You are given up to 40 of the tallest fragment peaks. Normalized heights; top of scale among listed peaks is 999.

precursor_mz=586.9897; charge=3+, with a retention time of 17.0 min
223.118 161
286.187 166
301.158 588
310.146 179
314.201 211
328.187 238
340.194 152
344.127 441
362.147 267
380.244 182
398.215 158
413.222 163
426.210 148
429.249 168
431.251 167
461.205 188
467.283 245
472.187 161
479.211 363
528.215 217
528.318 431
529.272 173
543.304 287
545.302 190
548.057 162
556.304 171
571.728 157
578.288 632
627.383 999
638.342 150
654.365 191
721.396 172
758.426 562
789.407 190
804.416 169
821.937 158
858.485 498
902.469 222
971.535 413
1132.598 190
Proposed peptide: VVEYSPINVMVVKPQG (0.99)
Mods: none
Formula: C80H131N19O23S
Theoretical neutral mass: 1757.9386 Da
Precursor error: +4.9 ppm
Cleavages seen: 9 of 15
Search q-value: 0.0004
Precursor neutral mass: 1757.947 Da
Order not shown by the fragments: V1-E3, Y4-S5, P6-I7, P14-G16
Peak labels: 301.158 y3, 429.249 y4, 528.318 y5, 627.383 y6, 314.201 y6(2+), 758.426 y7, 971.535 y9, 328.187 b3, 578.288 b5, 902.469 b8, 1132.598 b10, 821.937 y15-NH3(2+), 721.396 b13-NH3(2+), 654.365 int(PINVMV)

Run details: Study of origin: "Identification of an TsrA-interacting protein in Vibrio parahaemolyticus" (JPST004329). The study asks how the small protein TsrA represses the type III secretion system 2 regulator VtrB in Vibrio parahaemolyticus. His-tagged TsrA on Ni-NTA beads was incubated with bacterial lysate, and a co-purifying band of about 17 kDa was cut from an SDS-PAGE gel and identified by LC-MS/MS. Proteolysis was carried out with trypsin.